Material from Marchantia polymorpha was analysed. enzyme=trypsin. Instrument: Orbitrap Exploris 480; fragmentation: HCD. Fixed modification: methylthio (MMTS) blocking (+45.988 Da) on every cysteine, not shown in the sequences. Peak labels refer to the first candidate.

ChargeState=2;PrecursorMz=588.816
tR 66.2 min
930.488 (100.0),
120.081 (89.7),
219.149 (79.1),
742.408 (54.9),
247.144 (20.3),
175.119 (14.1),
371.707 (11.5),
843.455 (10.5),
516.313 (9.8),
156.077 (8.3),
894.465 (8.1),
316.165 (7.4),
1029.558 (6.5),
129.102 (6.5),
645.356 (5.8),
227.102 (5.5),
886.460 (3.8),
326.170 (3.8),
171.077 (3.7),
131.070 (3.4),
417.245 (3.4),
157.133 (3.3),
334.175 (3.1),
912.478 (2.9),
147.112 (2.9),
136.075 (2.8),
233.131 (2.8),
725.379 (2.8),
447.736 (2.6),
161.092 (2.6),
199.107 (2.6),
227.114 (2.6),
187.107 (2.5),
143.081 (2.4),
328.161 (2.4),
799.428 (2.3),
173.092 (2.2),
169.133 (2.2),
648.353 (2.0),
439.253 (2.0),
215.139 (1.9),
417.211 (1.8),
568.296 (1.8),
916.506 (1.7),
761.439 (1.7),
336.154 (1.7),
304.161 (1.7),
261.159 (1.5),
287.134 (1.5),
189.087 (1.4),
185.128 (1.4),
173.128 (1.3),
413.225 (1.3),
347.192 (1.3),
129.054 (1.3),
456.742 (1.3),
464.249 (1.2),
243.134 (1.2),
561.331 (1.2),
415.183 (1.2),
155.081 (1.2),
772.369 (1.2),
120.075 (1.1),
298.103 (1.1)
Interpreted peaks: 175.119 is y1 | 304.161 is y2 | 417.245 is y3 | 516.313 is y4 | 645.356 is y5 | 742.408 is y6 | 371.707 is y6++ | 843.455 is y7 | 930.488 is y8 | 1029.558 is y9 | 247.144 is b2 | 334.175 is b3 | 287.134 is y2-NH3 | 725.379 is y6-NH3 | 413.225 is y7-H2O++ | 912.478 is y8-H2O | 456.742 is y8-H2O++ | 316.165 is b3-H2O | 417.211 is b4-H2O | 219.149 is a2 | 161.092 is ST-CO internal | 171.077 is ST-H2O internal | 187.107 is VS internal | 189.087 is ST internal | 199.107 is TP internal | 215.139 is LE-CO internal | 227.102 is PE internal | 243.134 is LE internal | 326.170 is PEV internal | 415.183 is STPE internal | 439.253 is PEVL internal | 568.296 is PEVLE internal | 120.081 is immonium F
Call: FVSTPEVLER
Assignment confidence: confident, 99%
Modifications: none
Chemical formula: C53H85N13O17
Monoisotopic mass: 1175.6186 Da
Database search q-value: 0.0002
Observed mass: 1175.617 Da